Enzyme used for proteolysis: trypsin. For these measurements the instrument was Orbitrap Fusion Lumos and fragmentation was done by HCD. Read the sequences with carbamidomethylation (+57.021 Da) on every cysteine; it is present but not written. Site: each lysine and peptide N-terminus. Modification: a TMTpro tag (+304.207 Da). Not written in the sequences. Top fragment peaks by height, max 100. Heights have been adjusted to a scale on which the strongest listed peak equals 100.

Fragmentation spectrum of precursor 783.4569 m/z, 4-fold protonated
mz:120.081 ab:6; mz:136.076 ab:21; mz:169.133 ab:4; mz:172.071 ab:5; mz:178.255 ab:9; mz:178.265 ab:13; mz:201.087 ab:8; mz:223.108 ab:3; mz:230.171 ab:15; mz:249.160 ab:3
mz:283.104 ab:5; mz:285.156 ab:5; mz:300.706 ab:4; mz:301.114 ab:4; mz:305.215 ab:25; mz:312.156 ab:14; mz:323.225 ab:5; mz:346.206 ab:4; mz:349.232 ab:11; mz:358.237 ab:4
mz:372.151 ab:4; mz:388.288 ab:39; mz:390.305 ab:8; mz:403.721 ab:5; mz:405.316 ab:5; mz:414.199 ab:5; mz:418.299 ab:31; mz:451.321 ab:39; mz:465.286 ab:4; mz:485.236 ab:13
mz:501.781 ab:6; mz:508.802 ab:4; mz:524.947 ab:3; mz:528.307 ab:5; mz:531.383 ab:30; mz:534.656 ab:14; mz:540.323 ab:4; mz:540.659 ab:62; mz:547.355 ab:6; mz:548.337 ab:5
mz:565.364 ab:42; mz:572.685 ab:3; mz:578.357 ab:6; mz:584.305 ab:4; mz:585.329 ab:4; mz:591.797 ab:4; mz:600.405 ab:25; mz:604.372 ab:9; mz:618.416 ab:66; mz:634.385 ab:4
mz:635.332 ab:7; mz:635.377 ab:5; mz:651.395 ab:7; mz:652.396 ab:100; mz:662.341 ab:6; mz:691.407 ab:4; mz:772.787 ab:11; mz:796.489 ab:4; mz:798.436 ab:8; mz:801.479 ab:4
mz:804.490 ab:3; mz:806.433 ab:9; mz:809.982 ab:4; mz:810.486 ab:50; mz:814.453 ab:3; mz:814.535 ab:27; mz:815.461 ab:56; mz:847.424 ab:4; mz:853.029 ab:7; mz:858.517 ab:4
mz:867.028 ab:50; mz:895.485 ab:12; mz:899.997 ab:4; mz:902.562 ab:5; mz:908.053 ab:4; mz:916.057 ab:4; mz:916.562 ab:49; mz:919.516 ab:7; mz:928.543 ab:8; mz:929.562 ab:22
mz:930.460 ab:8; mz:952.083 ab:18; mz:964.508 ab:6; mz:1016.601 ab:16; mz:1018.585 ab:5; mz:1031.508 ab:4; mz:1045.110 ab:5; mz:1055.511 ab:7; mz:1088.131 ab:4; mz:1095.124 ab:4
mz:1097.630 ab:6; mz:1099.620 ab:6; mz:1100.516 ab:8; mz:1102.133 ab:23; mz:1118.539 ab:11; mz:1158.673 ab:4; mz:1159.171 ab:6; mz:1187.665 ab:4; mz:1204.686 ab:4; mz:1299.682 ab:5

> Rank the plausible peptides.
ILSPVDSGNKLVAEGNLYSNK, 99%

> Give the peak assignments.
[(136.076, "imm(Y)"), (172.071, "int GN"), (201.087, "int AE"), (283.104, "int EGN-H2O"), (285.156, "int GNL"), (301.114, "int EGN"), (305.215, "tag ion"), (312.156, "int PVD"), (372.151, "int AEGN"), (390.305, "a1"), (414.199, "int EGNL"), (418.299, "b1"), (451.321, "y1"), (531.383, "b2"), (547.355, "y2-H2O"), (548.337, "y2-NH3"), (565.364, "y2"), (600.405, "b3-H2O"), (604.372, "int GNK"), (618.416, "b3"), (634.385, "y3-H2O"), (652.396, "y3"), (691.407, "int SGNK"), (798.436, "y4-NH3"), (801.479, "b10-H2O 2+"), (810.486, "b10 2+"), (814.535, "b5"), (815.461, "y4"), (858.517, "b11-NH3 2+"), (867.028, "b11 2+"), (908.053, "b12-NH3 2+"), (916.562, "b12 2+"), (928.543, "y5"), (929.562, "b6"), (952.083, "b13 2+"), (1016.601, "b7"), (1045.110, "b15 2+"), (1102.133, "b16 2+"), (1158.673, "b17 2+"), (1159.171, "b17 2+ iso1"), (1187.665, "b9"), (1299.682, "y9")]

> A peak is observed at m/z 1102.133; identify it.
m/z 1102.133: b16 2+, the first 16 residues (ILSPVDSGNKLVAEGN), charge 2+.

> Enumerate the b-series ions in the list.
b1, b2, b3, b5, b6, b7, b9, b10, b11, b12, b13, b15, b16 and b17.